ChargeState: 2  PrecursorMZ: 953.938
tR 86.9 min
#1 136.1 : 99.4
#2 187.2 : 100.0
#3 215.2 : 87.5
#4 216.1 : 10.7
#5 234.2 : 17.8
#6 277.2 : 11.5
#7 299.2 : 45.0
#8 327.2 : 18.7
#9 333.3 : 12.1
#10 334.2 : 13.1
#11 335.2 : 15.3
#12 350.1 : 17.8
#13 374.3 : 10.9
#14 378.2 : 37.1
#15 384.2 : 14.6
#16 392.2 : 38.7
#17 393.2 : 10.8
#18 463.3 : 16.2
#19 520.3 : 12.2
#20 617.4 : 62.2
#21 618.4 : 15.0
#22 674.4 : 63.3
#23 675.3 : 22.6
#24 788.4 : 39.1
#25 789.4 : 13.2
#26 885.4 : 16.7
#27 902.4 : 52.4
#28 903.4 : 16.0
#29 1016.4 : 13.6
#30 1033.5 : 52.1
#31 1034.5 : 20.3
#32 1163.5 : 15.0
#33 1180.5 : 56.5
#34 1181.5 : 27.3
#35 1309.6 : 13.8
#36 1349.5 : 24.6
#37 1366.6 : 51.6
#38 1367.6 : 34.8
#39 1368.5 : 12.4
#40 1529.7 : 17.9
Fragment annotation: 136.1 (immonium Y); 187.2 (a2); 215.2 (b2); 234.2 (y2); 335.2 (y3); 350.1 (a3); 374.3 (y4-H2O); 378.2 (b3); 392.2 (y4); 393.2 (y4 isotope); 463.3 (y5); 520.3 (y6); 617.4 (y7); 618.4 (y7 isotope); 674.4 (y8); 675.3 (y8 isotope); 788.4 (y9); 789.4 (y9 isotope); 885.4 (y10-NH3); 902.4 (y10); 903.4 (y10 isotope); 1016.4 (y11-NH3); 1033.5 (y11); 1034.5 (y11 isotope); 1163.5 (y12-NH3); 1180.5 (y12); 1181.5 (y12 isotope); 1309.6 (y13); 1349.5 (y14-NH3); 1366.6 (y14); 1367.6 (y14 isotope); 1529.7 (y15)
Call: TLYYGEFMNNGPGAGTSK
Conf.: confident
Elemental formula: C84H123N21O28S
Calculated monoisotopic mass: 1905.8567 Da
Matched intensity: 89%
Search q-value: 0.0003
Observed mass: 1905.861 Da
Residues whose order the peaks leave open: T1-L2, S17-K18

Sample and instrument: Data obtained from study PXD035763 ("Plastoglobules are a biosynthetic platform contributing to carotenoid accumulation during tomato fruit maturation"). The sample comes from Solanum lycopersicum. Protease: trypsin. Spectra were acquired on Orbitrap Exploris 480. Fragments were measured at unit resolution, so match them within 0.5 m/z.